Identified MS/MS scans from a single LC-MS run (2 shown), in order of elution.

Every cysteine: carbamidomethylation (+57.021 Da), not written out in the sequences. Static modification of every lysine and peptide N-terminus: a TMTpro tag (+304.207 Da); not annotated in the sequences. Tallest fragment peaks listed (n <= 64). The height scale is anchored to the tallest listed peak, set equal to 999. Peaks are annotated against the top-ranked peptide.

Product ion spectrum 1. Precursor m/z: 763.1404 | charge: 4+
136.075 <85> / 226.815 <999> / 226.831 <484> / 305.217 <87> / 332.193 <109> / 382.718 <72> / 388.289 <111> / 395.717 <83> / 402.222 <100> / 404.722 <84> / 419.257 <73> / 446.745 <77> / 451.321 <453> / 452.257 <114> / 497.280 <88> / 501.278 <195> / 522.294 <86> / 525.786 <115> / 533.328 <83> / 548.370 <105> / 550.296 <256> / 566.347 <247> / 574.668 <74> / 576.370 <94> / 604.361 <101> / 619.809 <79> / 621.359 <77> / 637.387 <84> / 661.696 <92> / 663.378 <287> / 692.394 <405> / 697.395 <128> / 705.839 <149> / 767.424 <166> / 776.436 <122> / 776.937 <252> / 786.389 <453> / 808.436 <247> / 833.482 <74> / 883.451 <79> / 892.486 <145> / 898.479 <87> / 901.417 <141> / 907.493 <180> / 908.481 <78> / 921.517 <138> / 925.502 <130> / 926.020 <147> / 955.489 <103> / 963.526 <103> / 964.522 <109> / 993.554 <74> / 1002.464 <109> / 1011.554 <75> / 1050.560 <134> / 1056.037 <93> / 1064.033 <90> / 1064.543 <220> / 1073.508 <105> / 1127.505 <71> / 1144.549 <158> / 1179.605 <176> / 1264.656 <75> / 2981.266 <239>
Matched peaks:
419.257: b1
501.278: y4
522.294: a2
550.296: b2
663.378: b3
786.389: y7
892.486: b6
901.417: y8
963.526: b7
964.522: b7 13C
1002.464: y9
1073.508: y10
1127.505: y11-NH3
1144.549: y11
Call: NMITGAAQM[+15.9949]DGAILVVAATDGPMPQTR 0.90
Modifications: oxidation on M9
Intensity explained: 23%
Backbone bonds with an ion: 11 of 26

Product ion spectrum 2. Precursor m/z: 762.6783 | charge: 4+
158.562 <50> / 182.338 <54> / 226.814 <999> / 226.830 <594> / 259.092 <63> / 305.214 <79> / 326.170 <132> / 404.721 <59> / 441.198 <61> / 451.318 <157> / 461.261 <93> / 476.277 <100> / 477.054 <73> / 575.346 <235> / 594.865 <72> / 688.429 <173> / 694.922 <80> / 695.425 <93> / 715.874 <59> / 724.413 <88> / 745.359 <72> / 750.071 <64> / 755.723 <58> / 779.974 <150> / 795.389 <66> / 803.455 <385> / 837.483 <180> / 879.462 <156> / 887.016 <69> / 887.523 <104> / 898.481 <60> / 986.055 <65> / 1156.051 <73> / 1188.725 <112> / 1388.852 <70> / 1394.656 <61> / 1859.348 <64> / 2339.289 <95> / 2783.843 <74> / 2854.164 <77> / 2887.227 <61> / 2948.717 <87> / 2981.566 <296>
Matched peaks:
305.214: cleaved tag
326.170: int(IDP)
441.198: int(DPLD)
476.277: b2
575.346: b3
594.865: y7++
688.429: b4
694.922: y9++
695.425: y9++ 13C
779.974: y11++
803.455: b5
837.483: y12++
887.016: y13++
887.523: y13++ 13C
1188.725: y7
Call: GNVIDPLDM[+15.9949]VDGISLPELLEKR 0.90
Modifications: oxidation on M9
Intensity explained: 35%
Backbone bonds with an ion: 9 of 21

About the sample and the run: Digestion was done with trypsin. Instrument = Orbitrap Fusion Lumos.